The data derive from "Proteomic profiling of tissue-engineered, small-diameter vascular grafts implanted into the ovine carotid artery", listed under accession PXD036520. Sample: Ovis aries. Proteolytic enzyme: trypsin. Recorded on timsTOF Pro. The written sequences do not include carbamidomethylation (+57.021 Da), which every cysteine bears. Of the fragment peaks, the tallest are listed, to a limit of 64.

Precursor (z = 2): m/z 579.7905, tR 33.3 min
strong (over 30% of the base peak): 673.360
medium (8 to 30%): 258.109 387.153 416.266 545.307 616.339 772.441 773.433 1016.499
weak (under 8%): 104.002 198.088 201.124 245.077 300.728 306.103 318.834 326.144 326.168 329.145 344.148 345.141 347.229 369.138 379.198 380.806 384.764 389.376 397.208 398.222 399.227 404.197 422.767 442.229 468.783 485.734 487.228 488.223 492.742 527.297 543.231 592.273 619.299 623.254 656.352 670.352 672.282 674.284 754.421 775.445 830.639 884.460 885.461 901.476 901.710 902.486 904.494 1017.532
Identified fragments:
416.266 → y4
545.307 → y5 +E
616.339 → y6 +A
673.360 → y7 +G
772.441 → y8 +V
901.476 → y9 +E
258.109 → b3 +GEA
387.153 → b4 +E
543.231 → b6 +VG
399.227 → y4-NH3
527.297 → y5-H2O
754.421 → y8-H2O
884.460 → y9-NH3
442.229 → y9-H2O++
369.138 → b4-H2O
329.145 → int. GAEA
885.461 → y9-NH3 isotope
Leading candidate: GEAEVGAEALGR, probability 99%
Modifications: none; Molecular formula: C47H79N15O19; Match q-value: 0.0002